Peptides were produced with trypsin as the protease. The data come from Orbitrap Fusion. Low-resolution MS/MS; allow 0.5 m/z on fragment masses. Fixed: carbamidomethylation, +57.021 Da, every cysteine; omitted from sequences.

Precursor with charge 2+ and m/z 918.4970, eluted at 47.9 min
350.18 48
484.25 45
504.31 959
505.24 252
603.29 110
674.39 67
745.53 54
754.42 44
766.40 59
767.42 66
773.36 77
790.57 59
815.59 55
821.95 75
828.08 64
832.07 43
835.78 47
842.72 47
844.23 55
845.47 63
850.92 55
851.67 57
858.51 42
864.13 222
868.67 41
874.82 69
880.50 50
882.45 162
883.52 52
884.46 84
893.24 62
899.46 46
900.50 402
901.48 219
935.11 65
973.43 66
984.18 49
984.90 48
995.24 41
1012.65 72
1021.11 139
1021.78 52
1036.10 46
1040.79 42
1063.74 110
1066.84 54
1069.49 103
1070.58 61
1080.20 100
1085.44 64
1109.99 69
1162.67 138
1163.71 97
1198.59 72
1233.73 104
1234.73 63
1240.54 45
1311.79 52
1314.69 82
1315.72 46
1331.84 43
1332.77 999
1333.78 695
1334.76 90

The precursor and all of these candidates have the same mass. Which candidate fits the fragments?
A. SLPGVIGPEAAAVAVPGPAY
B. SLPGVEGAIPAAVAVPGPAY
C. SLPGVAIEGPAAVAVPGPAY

Option C.

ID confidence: 0.99
Fragment matches: 350.18 [y3+], 504.31 [y5+], 603.29 [y6+], 674.39 [y7+], 773.36 [y8+], 1012.65 [y11+], 1069.49 [y12+], 1198.59 [y13+], 1311.79 [y14+], 767.42 [b8+], 1063.74 [b12+], 1162.67 [b13+], 1233.73 [b14+], 1332.77 [b15+], 1314.69 [b15-H2O+], 505.24 [y5+ M+1], 1070.58 [y12+ M+1], 1163.71 [b13+ M+1], 1234.73 [b14+ M+1], 1315.72 [b15-H2O+ M+1], 1333.78 [b15+ M+1]